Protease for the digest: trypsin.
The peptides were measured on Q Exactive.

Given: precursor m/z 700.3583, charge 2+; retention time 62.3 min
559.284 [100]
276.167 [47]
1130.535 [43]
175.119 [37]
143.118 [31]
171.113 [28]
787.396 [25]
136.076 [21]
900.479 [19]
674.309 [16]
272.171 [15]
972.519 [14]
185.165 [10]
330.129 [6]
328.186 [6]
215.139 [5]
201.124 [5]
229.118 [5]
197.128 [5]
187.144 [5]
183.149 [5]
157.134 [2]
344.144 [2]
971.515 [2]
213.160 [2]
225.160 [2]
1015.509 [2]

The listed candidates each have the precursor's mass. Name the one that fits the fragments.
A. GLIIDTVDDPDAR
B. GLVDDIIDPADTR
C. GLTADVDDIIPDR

Answer: B

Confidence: 0.99
Peak identities:
y(5)+: 559.28
y(2)+: 276.17
y(10)+: 1130.54
y(1)+: 175.12
a(2)+: 143.12
b(2)+: 171.11
y(7)+: 787.40
y(8)+: 900.48
y(6)+: 674.31
internal LV-CO: 185.17
internal VDD: 330.13
internal LVD: 328.19
internal DI-CO: 201.12
internal DI: 229.12
internal DDI: 344.14
internal LV: 213.16
y(9)+: 1015.51